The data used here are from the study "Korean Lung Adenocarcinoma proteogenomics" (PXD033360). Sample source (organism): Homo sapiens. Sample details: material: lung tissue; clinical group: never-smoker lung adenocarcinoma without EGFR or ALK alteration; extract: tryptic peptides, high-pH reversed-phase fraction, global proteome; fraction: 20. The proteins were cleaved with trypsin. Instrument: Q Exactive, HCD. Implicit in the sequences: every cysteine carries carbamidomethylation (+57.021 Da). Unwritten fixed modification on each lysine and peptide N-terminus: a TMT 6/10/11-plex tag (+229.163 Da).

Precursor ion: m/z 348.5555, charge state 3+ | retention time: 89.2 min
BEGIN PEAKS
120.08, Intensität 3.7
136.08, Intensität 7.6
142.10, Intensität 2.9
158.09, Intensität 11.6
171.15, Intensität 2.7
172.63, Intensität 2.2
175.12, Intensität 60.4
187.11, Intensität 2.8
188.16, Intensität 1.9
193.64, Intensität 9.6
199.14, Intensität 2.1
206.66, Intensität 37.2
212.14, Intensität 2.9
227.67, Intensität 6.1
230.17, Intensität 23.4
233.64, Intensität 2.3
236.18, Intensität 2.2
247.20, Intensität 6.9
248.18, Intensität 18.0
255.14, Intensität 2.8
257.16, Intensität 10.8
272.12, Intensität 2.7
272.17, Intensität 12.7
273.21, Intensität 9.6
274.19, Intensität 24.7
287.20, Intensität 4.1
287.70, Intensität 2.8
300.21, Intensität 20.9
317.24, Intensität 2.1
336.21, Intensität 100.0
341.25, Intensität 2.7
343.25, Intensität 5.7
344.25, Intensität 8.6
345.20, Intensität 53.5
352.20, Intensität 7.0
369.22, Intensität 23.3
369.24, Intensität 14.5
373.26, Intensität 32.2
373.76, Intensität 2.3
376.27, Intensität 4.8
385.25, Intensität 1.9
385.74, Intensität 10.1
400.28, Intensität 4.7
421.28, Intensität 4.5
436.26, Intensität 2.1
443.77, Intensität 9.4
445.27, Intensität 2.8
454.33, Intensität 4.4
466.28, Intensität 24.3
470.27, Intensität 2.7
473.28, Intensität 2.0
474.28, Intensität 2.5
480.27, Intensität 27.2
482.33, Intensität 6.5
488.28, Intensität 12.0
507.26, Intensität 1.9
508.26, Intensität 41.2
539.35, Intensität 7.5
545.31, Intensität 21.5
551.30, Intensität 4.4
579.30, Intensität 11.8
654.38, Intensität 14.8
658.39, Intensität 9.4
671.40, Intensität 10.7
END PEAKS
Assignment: RIGDVVR
Confidence in the match: 50%
Competing matches: RLGDVVR (confidence 50%)
Leucine and isoleucine cannot be told apart here.
Fragment matches (best match): 175.12 [y1] | 274.19 [y2] | 373.26 [y3] | 488.28 [y4] | 545.31 [y5] | 658.39 [y6] | 193.64 [b1(2+)] | 671.40 [b4] | 336.21 [b4(2+)] | 385.74 [b5(2+)] | 158.09 [y1-17] | 257.16 [y2-17] | 470.27 [y4-18] | 482.33 [b2-17] | 539.35 [b3-17] | 654.38 [b4-17] | 171.15 [int. VV-28] | 199.14 [int. VV] | 272.12 [int. GDV] | 230.17 [whole tag]